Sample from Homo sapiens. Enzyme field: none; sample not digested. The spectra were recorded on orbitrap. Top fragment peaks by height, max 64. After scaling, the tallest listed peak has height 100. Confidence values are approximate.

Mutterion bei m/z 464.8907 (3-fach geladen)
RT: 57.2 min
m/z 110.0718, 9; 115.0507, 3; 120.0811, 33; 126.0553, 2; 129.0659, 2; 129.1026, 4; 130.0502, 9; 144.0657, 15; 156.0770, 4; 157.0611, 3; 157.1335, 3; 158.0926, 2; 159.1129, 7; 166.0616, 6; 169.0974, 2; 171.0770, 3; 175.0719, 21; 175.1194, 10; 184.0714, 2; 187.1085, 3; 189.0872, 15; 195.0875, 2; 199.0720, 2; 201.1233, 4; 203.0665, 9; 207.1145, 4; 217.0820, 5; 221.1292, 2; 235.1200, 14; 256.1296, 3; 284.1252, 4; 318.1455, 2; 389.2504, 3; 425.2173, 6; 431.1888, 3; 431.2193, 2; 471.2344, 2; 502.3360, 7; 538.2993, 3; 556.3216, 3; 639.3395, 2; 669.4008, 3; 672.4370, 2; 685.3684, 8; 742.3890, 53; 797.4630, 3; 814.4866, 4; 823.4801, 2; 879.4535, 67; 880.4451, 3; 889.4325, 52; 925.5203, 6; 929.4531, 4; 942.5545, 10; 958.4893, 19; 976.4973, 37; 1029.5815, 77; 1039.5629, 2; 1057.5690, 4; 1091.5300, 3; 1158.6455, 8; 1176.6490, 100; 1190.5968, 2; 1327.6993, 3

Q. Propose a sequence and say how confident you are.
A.
1. DSVDPHGFISYR (99%)

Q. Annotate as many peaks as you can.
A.
| m/z | ion |
|---|---|
| 110.0718 | imm. H |
| 120.0811 | imm. F |
| 158.0926 | y_1-NH3 |
| 159.1129 | int. SV-CO |
| 169.0974 | int. SV-H2O |
| 175.0719 | a_2 |
| 175.1194 | y_1 |
| 187.1085 | int. SV |
| 195.0875 | int. HG |
| 201.1233 | int. IS |
| 203.0665 | b_2 |
| 235.1200 | int. PH |
| 284.1252 | b_3-H2O |
| 425.2173 | y_3 |
| 431.2193 | y_7-H2O++ |
| 538.2993 | y_4 |
| 685.3684 | y_5 |
| 742.3890 | y_6 |
| 879.4535 | y_7 |
| 958.4893 | y_8-H2O |
| 976.4973 | y_8 |
| 1091.5300 | y_9 |
| 1190.5968 | y_10 |

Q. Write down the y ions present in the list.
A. y1, y3, y4, y5, y6, y7, y8, y9 and y10.

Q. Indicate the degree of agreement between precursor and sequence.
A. The calculated m/z equals 464.8896; accordingly, the error equals +2.4 ppm.